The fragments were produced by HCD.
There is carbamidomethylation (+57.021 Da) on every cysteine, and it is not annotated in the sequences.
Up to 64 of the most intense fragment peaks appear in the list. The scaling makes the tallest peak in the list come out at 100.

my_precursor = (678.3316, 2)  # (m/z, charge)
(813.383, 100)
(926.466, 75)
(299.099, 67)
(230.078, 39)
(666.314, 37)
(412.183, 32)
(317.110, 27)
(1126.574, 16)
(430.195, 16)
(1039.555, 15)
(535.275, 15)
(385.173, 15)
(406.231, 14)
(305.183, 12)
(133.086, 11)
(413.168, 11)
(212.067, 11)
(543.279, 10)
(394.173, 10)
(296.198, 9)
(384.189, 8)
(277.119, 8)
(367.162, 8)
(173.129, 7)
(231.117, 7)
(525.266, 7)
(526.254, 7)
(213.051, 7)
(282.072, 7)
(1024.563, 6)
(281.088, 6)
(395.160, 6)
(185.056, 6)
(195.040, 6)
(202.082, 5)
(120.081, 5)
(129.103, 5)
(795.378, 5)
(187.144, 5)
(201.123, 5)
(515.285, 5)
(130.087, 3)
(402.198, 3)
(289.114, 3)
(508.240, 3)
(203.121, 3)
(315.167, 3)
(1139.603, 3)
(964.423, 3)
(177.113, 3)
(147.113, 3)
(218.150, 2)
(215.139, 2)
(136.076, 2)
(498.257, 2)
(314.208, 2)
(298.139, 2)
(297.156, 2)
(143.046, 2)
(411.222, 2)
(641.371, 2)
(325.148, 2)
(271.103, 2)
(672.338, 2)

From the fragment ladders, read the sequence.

With a charge of 2+, the precursor at m/z 678.3316 amounts to 1354.649 Da as a neutral molecule.

y ions read from the C-terminal end; the starting point is water plus a proton (19.018):
y1 147.113: +128.095 = K
y2 218.150: +71.037 = A
y3 305.183: +87.033 = S
y4 406.231: +101.048 = T
y5 535.275: +129.044 = E
y6 666.314: +131.039 = M
y7 813.383: +147.069 = F
y8 926.466: +113.083 = L/I
y9 1039.555: +113.089 = L/I
y10 1126.574: +87.019 = S
Beyond the last y ion, up to the whole peptide (MH+): 229.08 = a gap that fits D + N (order open)

b series | from N-terminus | start H+ (1.007):
b2 230.078: +229.071 = a gap that fits D + N (order open)
b3 317.110: +87.032 = S
b4 430.195: +113.085 = L/I
b5 543.279: +113.084 = L/I

So far the sequence reads {229.071}SLLFMETSAK, with masses in place of the unread parts. I and L are not distinguished.

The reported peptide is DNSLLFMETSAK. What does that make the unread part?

DN accounts for the 229.071 gap (calc. 229.070).
The whole peptide comes to 1354.644 Da, against 1354.649 measured.

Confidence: 0.99
Peak assignments: 120.08 imm F, 129.10 y1-H2O, 130.09 y1-NH3, 147.11 y1, 201.12 y2-NH3, 202.08 a2, 212.07 b2-H2O, 213.05 b2-NH3, 218.15 y2, 230.08 b2, 289.11 a3, 296.20 int SLL-H2O, 297.16 int NSL-H2O, 299.10 b3-H2O, 305.18 y3, 314.21 int SLL, 315.17 int NSL, 317.11 b3, 325.15 y6-NH3 2+, 402.20 a4, 406.23 y4, 412.18 b4-H2O, 413.17 b4-NH3, 430.20 b4, 515.29 a5, 525.27 b5-H2O, 526.25 b5-NH3, 535.28 y5, 543.28 b5, 666.31 y6, 672.34 b6-H2O, 795.38 y7-H2O, 813.38 y7, 926.47 y8, 1039.56 y9, 1126.57 y10